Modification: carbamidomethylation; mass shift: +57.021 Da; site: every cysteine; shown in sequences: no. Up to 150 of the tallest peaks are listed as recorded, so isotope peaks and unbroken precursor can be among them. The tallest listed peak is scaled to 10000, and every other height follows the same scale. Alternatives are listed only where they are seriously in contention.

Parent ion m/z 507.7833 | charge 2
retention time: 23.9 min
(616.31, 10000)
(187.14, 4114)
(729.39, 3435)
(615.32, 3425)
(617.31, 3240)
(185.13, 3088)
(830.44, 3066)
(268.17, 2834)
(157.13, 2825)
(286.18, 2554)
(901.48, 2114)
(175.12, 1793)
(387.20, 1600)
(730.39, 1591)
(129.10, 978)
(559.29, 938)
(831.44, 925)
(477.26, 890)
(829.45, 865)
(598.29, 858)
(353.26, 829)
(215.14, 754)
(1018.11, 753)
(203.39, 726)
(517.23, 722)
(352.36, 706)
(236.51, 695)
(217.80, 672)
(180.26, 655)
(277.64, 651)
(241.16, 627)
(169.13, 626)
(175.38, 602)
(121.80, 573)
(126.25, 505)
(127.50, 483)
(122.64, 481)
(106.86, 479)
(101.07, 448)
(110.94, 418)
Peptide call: IATIGTAPN[Deamidated]R (98%)
Modifications: deamidation on N9 | Monoisotopic mass: 1013.5506 Da | Matched intensity: 72% | Backbone bonds with an ion: 7 of 9 | Protein match: Secretion system C-terminal sorting domain-containing protein (Fjoh_2150, A5FHZ4) | Order taken from the database: T6-A7, P8-N9
Peak identities: 616.31 [y6], 187.14 [internal TI-CO], 729.39 [y7], 617.31 [y6 iso1], 185.13 [b2], 830.44 [y8], 268.17 [b3-H2O], 157.13 [a2], 286.18 [b3], 901.48 [y9], 175.12 [y1], 387.20 [y3], 730.39 [y7 iso1], 559.29 [y5], 831.44 [y8 iso1], 598.29 [y6-H2O], 215.14 [internal TI]

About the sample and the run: organism=Flavobacterium johnsoniae UW101. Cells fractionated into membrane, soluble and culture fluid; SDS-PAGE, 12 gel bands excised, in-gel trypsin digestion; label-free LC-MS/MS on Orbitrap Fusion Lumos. Experimental condition: strain: UW101; extract: SDS-PAGE gel bands, trypsin digest. Peptides were produced with trypsin as the protease. The mass spectrometer used for acquisition was Orbitrap Fusion Lumos.